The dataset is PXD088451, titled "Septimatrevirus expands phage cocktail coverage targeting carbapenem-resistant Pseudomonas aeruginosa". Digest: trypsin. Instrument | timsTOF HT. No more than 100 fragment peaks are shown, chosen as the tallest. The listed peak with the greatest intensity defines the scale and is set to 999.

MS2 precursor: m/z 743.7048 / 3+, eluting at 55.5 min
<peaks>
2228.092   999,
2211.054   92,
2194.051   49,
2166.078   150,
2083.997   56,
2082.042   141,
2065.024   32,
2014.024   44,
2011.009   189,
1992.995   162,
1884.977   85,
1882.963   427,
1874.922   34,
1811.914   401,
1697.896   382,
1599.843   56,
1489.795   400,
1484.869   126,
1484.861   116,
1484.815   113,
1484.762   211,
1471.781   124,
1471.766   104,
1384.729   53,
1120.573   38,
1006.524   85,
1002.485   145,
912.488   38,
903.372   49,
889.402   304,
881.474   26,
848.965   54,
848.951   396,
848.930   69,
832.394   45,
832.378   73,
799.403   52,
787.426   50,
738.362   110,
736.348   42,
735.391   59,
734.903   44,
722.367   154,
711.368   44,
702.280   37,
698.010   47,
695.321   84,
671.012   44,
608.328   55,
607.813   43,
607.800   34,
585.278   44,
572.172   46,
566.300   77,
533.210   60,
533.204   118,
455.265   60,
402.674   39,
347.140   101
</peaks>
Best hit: M[Oxidation]AQADPQSGILVLGHTDSTGSK
Reliability: very high, 99%
Competing matches: none close
Modified residues: oxidation on M1
Molecular formula: C92H153N27O35S
Theoretical neutral mass: 2228.0743 Da
Precursor error: +8.2 ppm
Share of listed intensity explained: 42%
Order taken from the database: G9-I10, L11-V12, T16-K22
Identified fragments:
b3 347.140
b5 533.204
y12²⁺ 607.813
y20³⁺ 671.012
y7 695.321
prec-CH4SO³⁺ 722.367
y8 832.378
y17²⁺ 848.951
y9 889.402
y10 1002.485
y14 1384.729
y15 1471.781
y16 1599.843
y18 1811.914
b19-CH4SO 1874.922
y19 1882.963
y20-H2O 1992.995
y20 2011.009
y21-NH3 2065.024
y21 2082.042